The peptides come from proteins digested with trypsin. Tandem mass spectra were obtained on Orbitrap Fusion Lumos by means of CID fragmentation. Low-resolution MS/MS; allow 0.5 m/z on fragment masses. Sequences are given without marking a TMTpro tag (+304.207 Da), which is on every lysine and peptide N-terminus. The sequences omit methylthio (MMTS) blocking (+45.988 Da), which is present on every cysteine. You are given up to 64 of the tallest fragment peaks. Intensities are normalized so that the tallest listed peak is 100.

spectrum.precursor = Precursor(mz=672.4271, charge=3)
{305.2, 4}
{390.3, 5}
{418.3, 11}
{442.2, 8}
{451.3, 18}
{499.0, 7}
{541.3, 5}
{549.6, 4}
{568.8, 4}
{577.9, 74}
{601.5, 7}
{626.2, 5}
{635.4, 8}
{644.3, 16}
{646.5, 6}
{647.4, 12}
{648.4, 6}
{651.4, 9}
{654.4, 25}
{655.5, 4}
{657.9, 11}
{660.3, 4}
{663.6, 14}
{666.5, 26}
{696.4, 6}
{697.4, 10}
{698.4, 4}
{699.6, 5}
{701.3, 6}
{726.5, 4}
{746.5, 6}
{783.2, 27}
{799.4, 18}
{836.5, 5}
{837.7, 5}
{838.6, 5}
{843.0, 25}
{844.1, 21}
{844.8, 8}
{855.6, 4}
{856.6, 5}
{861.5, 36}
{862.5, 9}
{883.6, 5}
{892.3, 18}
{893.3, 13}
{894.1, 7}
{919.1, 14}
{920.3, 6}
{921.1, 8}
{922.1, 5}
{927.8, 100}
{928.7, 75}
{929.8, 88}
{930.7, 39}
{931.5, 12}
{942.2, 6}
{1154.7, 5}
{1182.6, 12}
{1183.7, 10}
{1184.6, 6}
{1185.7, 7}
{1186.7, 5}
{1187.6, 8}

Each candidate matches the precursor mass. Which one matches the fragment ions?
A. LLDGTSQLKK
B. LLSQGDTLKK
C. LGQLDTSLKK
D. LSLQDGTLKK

Which one? D, LSLQDGTLKK.

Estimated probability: 0.99
Peak labels: y1 +K (451.3); y2 +K (883.6); y4 2+ +TL (549.6); y5 +G (1154.7); y5 2+ (577.9); y6 2+ +D (635.4); y7 2+ +Q (699.6); y9 2+ +SL (799.4); b1 +L (418.3); b4 +SLQ (746.5); b5 +D (861.5); b9 2+ (783.2); a1 (390.3); parent-H2O 3+ (666.5); b5 isotope (862.5)